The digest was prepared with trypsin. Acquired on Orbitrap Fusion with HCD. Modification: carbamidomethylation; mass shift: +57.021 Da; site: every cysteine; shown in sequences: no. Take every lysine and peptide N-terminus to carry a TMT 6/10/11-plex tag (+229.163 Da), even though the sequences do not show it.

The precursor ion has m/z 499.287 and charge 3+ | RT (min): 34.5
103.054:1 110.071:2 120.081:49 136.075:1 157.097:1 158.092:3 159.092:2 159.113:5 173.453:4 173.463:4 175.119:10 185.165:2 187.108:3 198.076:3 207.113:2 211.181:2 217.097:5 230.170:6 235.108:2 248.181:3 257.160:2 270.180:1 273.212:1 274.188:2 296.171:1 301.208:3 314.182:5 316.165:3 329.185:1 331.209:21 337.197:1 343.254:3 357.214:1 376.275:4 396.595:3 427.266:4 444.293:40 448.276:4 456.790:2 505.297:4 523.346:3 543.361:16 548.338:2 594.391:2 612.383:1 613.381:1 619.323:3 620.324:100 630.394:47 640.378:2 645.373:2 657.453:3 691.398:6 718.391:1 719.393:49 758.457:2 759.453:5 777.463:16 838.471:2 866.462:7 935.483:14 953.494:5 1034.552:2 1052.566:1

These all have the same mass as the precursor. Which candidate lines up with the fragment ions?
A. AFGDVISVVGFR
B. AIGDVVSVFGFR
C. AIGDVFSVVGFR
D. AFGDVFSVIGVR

D
The counts of b and y ions that match are 7 for A, 2 for B, 2 for C and 15 for D.

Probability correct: 0.99
Annotation: immonium F 120.081; internal GV 157.097; y1-NH3+ 158.092; internal SV-CO 159.113; y1+ 175.119; internal SV 187.108; internal FS-CO 207.113; internal FS-H2O 217.097; whole tag 230.170; internal FS 235.108; y2-NH3+ 257.160; internal VIG 270.180; a1+ 273.212; y2+ 274.188; b1+ 301.208; y3-NH3+ 314.182; y3+ 331.209; internal SVIG 357.214; y4-NH3+ 427.266; y4+ 444.293; b2+ 448.276; b3+ 505.297; y5+ 543.361; y6-H2O+ 612.383; b4+ 620.324; y6+ 630.394; a5+ 691.398; b5+ 719.393; y7-H2O+ 759.453; y7+ 777.463; a6+ 838.471; b6+ 866.462; b7-H2O+ 935.483; b7+ 953.494; b8-H2O+ 1034.552; b8+ 1052.566